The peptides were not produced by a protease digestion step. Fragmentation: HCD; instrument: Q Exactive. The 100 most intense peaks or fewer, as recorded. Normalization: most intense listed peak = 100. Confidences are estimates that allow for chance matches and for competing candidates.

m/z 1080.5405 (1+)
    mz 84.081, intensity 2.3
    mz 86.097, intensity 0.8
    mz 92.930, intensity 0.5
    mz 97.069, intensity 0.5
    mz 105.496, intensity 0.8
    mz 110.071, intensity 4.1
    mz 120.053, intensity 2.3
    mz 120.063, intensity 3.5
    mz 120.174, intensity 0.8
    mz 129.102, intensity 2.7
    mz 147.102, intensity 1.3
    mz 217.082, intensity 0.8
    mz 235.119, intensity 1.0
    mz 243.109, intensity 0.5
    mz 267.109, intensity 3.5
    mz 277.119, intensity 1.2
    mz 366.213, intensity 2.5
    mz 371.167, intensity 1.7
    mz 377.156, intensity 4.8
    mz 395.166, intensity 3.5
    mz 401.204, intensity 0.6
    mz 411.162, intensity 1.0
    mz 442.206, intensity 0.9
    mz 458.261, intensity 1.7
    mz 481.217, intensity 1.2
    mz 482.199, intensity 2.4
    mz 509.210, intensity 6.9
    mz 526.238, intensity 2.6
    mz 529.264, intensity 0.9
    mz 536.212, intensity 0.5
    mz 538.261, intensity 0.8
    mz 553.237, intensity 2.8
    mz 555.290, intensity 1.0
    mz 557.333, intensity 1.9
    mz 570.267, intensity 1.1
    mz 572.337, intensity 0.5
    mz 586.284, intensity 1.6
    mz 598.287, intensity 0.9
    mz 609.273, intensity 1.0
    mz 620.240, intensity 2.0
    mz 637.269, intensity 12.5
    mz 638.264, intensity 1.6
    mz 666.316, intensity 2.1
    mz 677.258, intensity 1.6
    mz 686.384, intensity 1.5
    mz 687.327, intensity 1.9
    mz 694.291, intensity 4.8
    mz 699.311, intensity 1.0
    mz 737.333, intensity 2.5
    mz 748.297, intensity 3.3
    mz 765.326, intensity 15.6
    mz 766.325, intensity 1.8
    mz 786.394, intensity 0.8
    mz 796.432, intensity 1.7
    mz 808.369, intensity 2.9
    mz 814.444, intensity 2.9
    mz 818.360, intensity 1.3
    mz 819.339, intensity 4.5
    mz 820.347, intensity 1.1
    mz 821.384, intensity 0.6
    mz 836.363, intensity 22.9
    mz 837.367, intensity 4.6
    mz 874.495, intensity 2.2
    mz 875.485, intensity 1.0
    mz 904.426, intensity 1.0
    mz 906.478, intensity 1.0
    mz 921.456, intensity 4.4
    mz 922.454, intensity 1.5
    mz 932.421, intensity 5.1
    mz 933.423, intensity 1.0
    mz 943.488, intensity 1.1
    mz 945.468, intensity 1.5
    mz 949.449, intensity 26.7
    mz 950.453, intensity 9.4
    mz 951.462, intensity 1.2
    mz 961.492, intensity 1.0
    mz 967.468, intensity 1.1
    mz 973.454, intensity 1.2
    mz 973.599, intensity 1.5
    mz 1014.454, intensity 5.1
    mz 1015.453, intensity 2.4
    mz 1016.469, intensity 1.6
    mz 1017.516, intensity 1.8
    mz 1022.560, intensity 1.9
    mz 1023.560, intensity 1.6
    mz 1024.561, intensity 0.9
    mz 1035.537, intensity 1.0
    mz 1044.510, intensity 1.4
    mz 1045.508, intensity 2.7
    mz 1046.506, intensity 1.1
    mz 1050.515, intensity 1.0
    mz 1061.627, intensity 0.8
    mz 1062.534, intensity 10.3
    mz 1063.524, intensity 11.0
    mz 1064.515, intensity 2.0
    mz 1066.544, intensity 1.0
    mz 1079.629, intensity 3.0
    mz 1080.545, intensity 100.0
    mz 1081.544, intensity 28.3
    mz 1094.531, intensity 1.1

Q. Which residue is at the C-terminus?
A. It is leucine or isoleucine (L/I).

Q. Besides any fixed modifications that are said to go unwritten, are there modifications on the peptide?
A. None.

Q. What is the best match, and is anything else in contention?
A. HEQNQGAALL - 0.99

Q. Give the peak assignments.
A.
1080.545 p
1081.544 p 13C
949.449 b9
836.363 b8
765.326 b7
637.269 b5
1063.524 p-NH3
1062.534 p-H2O
950.453 b9 13C
509.210 b4
932.421 b9-NH3
694.291 b6
837.367 b8 13C
819.339 b8-NH3
921.456 a9
110.071 Imm-H
267.109 b2
395.166 b3
748.297 b7-NH3
814.444 y8
808.369 a8
737.333 a7
620.240 b5-NH3
766.325 b7 13C
371.167 internal QNQ
677.258 b6-NH3
922.454 a9 13C
686.384 y7
818.360 b8-H2O
951.462 b9 13C2
481.217 a4
943.488 y9
820.347 b8-NH3 13C
609.273 a5
933.423 b9-NH3 13C
86.097 Imm-L/I
572.337 y6
243.109 internal QN

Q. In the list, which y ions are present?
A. y6, y7, y8 and y9.

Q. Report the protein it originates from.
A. HLA class II histocompatibility antigen, DM alpha chain (HLA-DMA, P28067), residues 3 to 12.

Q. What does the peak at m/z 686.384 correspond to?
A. The ion y7 gives the peak at m/z 686.384; it corresponds to the last 7 residues (NQGAALL), charge 1+.

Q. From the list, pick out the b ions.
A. b2, b3, b4, b5, b6, b7, b8 and b9.